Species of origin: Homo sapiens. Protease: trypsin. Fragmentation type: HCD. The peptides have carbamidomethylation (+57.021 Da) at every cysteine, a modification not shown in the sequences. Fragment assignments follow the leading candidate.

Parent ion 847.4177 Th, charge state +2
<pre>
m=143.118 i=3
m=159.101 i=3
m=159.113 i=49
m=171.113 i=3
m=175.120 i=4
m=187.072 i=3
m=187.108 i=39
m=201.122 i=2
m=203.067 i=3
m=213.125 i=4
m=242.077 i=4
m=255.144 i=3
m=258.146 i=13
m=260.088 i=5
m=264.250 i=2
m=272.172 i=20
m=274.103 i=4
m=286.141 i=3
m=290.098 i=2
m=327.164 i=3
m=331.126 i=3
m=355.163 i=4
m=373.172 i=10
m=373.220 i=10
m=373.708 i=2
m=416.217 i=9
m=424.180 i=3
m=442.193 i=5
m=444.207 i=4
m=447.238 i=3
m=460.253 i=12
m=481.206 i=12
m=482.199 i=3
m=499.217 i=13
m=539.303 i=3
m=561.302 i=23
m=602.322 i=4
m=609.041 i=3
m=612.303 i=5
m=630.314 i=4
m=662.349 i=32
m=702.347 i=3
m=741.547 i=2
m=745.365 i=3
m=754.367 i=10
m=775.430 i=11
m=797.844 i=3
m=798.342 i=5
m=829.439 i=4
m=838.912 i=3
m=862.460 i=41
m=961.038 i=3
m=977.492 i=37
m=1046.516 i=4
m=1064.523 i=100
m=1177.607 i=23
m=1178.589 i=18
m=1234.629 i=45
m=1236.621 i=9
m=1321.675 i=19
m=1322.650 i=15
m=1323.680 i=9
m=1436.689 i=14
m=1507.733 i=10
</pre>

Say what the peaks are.
175.120 = y1 +R | 272.172 = y2 +P | 373.220 = y3 +T | 460.253 = y4 +S | 561.302 = y5 +T | 662.349 = y6 +T | 775.430 = y7 +L | 862.460 = y8 +S | 977.492 = y9 +D | 1064.523 = y10 +S | 1177.607 = y11 +L | 1234.629 = y12 +G | 1321.675 = y13 +S | 1436.689 = y14 +N[Deamidated] | 1507.733 = y15 +A | 754.367 = y15^2 | 187.108 = b2 +SV | 258.146 = b3 +A | 373.172 = b4 +N[Deamidated] | 630.314 = b7 +SGL | 255.144 = y2-17 | 1046.516 = y10-18 | 745.365 = y15-18^2 | 355.163 = b4-18 | 442.193 = b5-18 | 499.217 = b6-18 | 612.303 = b7-18 | 159.113 = a2 | 838.912 = precursor-17^2 | 143.118 = internal VA-28 | 171.113 = internal VA | 187.072 = internal AN[Deamidated] | 201.122 = internal LS | 203.067 = internal N[Deamidated]S | 242.077 = internal N[Deamidated]SG-18 | 260.088 = internal N[Deamidated]SG | 274.103 = internal AN[Deamidated]S | 286.141 = internal VAN[Deamidated] | 290.098 = internal SDS | 331.126 = internal AN[Deamidated]SG

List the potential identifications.
SVAN[Deamidated]SGLSDSLTTSTPR (prob. 0.99)

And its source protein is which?
STE20-related kinase adapter protein alpha (STRADA, Q7RTN6), residues 317 to 333.

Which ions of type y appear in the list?
y1, y2, y3, y4, y5, y6, y7, y8, y9, y10, y11, y12, y13, y14 and y15.